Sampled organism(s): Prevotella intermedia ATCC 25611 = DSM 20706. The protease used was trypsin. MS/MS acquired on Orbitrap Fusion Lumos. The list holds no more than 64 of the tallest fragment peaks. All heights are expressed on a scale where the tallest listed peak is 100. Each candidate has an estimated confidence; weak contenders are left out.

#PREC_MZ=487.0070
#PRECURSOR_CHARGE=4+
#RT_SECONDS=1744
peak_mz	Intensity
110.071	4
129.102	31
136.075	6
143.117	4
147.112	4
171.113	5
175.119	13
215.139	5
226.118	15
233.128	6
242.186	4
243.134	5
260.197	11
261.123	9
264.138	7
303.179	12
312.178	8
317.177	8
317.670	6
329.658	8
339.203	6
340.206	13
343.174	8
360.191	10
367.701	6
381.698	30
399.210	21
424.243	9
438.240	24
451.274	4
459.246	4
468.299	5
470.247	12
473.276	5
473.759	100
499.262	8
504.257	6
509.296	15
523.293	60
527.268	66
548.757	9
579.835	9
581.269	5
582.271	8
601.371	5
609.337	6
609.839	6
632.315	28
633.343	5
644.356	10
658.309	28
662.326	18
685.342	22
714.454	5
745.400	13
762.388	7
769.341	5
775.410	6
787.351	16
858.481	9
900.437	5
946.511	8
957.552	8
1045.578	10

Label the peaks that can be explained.
175.12: y(1)+
312.18: y(2)+
399.21: y(3)+
470.25: y(4)+
527.27: y(5)+
264.14: y(5)++
658.31: y(6)+
329.66: y(6)++
787.35: y(7)+
900.44: y(8)+
633.34: b(5)+
317.18: b(5)++
762.39: b(6)+
381.70: b(6)++
438.24: b(7)++
946.51: b(8)+
473.76: b(8)++
1045.58: b(9)+
523.29: b(9)++
579.84: b(10)++
644.36: b(11)++
769.34: y(7)-H2O+
143.12: AV-CO internal
171.11: AV internal
215.14: EI-CO internal
243.13: EI internal
110.07: immonium H

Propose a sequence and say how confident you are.
LRPEHEIAVIEMGASHR, firm

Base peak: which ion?
It is b(8)++ at m/z 473.759: the first 8 residues (LRPEHEIA), charge 2+.

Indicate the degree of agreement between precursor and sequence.
-0.5 ppm, based on a calculated m/z of 487.0073.

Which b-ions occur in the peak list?
b5, b6, b7, b8, b9, b10 and b11.

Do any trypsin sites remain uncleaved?
None present.